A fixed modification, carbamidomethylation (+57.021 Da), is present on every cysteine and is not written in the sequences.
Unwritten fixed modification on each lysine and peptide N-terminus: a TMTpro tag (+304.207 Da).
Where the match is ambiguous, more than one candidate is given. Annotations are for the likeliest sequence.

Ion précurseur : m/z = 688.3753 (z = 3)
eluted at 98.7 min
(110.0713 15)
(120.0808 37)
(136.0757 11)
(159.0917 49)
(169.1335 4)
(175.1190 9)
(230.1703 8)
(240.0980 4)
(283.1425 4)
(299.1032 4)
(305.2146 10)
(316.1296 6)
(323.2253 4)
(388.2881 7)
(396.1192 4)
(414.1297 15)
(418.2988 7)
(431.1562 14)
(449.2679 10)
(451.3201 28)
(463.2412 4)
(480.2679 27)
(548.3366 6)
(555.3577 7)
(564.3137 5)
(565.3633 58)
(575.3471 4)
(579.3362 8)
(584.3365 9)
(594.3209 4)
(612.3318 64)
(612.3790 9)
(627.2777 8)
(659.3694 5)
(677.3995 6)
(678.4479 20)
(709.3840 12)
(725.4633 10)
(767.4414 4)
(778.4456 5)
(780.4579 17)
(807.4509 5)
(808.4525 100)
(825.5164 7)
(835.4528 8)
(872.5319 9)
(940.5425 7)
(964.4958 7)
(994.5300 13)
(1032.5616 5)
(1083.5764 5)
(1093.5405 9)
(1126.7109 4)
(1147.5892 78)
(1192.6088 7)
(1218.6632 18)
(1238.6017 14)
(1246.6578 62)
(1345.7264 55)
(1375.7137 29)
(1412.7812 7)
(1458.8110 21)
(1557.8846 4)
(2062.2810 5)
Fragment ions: 120.0808: immonium F, 136.0757: immonium Y, 159.0917: immonium W, 305.2146: cleaved tag, 316.1296: int WE, 431.1562: int WED, 449.2679: b2+, 451.3201: y1+, 548.3366: y2-NH3+, 565.3633: y2+, 584.3365: a3+, 594.3209: b3-H2O+, 612.3318: b3+, 627.2777: int PVWED, 678.4479: y3+, 709.3840: b4+, 780.4579: a5+, 808.4525: b5+, 825.5164: y4+, 940.5425: y5+, 994.5300: b6+, 1238.6017: b8+
Rank 1: GSYPVWEDFINK [99%]
Chemical formula: C85[13C]14H145N17[15N]4O26 | Monoisotopic mass: 2062.1021 Da | Error: +1.0 ppm | Matched intensity: 49% | Backbone bonds with an ion: 10 of 11 | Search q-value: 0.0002 | Order not fixed by the main ion series: G1-S2

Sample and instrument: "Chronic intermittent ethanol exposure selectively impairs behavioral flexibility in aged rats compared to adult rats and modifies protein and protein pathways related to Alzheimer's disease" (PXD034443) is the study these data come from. Organism of origin: Rattus norvegicus. Sample details: material: hippocampus; time: young adult (8 weeks old at start); tmt mix: ethanol gavage and water gavage rats; fraction: 8. Proteins were digested with trypsin. Recorded on Q Exactive HF.